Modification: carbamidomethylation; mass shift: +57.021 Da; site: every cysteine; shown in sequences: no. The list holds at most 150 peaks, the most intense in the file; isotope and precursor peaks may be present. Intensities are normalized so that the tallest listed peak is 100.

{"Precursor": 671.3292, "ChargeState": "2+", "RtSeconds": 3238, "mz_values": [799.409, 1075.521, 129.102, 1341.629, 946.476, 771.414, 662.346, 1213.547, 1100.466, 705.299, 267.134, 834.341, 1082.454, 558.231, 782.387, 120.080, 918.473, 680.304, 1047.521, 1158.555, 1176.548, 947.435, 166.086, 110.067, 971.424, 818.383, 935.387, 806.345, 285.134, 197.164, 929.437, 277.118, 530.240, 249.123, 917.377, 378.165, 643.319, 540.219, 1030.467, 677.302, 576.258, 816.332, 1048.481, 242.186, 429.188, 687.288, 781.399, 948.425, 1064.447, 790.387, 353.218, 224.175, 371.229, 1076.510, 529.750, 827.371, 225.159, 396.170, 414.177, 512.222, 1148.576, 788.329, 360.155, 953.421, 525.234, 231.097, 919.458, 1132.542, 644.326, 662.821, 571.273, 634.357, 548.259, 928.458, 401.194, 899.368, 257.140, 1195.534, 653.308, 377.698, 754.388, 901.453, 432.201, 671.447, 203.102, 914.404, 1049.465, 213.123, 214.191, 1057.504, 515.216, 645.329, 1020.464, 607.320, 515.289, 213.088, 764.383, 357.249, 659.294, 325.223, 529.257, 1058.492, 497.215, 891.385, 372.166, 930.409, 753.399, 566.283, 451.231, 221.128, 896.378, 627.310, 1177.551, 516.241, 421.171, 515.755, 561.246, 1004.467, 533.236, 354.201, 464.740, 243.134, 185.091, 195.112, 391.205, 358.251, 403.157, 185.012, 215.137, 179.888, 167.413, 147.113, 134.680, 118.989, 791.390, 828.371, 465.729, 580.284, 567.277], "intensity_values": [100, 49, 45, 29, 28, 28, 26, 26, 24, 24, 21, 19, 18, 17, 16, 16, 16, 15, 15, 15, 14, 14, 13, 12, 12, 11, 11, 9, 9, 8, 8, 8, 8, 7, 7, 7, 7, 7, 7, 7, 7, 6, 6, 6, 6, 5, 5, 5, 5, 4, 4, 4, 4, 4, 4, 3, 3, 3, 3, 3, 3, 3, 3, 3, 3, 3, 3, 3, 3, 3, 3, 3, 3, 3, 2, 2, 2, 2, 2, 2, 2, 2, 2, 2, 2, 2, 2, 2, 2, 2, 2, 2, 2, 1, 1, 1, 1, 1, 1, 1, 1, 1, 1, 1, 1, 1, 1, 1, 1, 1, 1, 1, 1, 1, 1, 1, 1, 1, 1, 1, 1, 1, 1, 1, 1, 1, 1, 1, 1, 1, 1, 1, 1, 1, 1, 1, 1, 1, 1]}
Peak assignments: 799.409 = b7, 1075.521 = b9, 946.476 = b8, 771.414 = a7, 662.346 = b6, 1213.547 = y10, 1100.466 = y9, 267.134 = y2, 1082.454 = y9-H2O, 782.387 = b7-NH3, 120.080 = imm. F, 680.304 = y5, 1047.521 = a9, 1158.555 = b10-H2O, 166.086 = y1, 971.424 = y8, 285.134 = int FH, 277.118 = int FE, 249.123 = y2-H2O, 378.165 = y3-H2O, 242.186 = b2, 429.188 = int GSFH, 781.399 = b7-H2O, 353.218 = b3-H2O, 224.175 = b2-H2O, 371.229 = b3, 529.750 = b9-NH3^2, 827.371 = y6, 225.159 = b2-NH3, 414.177 = int HFE, 953.421 = y8-H2O, 525.234 = y4-H2O, 231.097 = int ET, 634.357 = a6, 928.458 = b8-H2O, 257.140 = int FH-CO, 1195.534 = y10-H2O, 432.201 = int FHF, 203.102 = int ET-CO, 914.404 = y7, 214.191 = a2, 1057.504 = b9-H2O, 213.088 = int ET-H2O, 529.257 = b9-H2O^2, 1058.492 = b9-NH3, 372.166 = int SFH, 421.171 = int EGSF, 561.246 = int FHFE, 354.201 = b3-NH3, 464.740 = b8-H2O^2, 243.134 = int LE, 391.205 = b7-H2O^2, 215.137 = int LE-CO, 828.371 = y6 M+1
Matches:
  KLEGSFHFETF, high
Modified residues: none
Elemental formula: C64H88N14O18
Calculated monoisotopic mass: 1340.6401 Da
Mass error: +2.8 ppm
Explained intensity: 56%
Backbone bonds with an ion: 10 of 10
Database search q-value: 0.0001

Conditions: The sample was taken from Staphylococcus aureus. Protease: trypsin. The instrument in this experiment was Orbitrap Fusion Lumos.